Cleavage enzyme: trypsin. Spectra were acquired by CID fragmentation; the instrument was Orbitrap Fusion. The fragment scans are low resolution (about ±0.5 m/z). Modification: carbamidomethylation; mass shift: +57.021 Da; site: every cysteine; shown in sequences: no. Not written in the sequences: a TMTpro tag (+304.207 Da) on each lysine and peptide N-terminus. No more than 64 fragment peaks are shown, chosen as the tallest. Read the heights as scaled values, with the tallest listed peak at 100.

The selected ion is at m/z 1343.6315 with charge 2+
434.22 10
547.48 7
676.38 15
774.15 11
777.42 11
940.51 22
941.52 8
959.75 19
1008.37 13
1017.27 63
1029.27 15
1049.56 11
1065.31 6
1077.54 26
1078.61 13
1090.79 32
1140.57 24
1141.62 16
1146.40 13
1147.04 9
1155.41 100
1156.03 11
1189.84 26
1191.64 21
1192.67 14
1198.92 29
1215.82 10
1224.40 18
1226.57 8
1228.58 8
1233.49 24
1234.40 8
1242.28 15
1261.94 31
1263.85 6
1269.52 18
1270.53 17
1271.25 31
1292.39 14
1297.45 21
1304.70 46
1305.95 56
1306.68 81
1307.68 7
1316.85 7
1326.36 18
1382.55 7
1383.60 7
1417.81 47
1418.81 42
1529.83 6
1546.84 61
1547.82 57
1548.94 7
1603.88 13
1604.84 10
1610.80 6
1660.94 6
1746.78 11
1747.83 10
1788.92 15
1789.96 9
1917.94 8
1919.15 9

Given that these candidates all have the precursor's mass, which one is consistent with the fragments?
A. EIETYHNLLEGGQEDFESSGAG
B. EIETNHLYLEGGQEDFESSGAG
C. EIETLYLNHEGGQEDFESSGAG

A, sequence EIETYHNLLEGGQEDFESSGAG.

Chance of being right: 0.99
Assigned peaks: {"b1+": 434.22, "b2+": 547.48, "b3+": 676.38, "b4+": 777.42, "b5+": 940.51, "b5+ iso1": 941.52, "b14++": 959.75, "b15++": 1017.27, "a6+": 1049.56, "y11-H2O+": 1065.31, "b6+": 1077.54, "b6+ iso1": 1078.61, "b16++": 1090.79, "y12+": 1140.57, "y12+ iso1": 1141.62, "b17++": 1155.41, "b7+": 1191.64, "b7+ iso1": 1192.67, "b19++": 1242.28, "y13+": 1269.52, "y13+ iso1": 1270.53, "b8+": 1304.70, "y14+": 1382.55, "y14+ iso1": 1383.60, "b9+": 1417.81, "b9+ iso1": 1418.81, "b10-NH3+": 1529.83, "b10+": 1546.84, "b10+ iso1": 1547.82, "b11+": 1603.88, "b11+ iso1": 1604.84, "b12+": 1660.94, "y17+": 1746.78, "y17+ iso1": 1747.83, "b13+": 1788.92, "b13+ iso1": 1789.96, "b14+": 1917.94}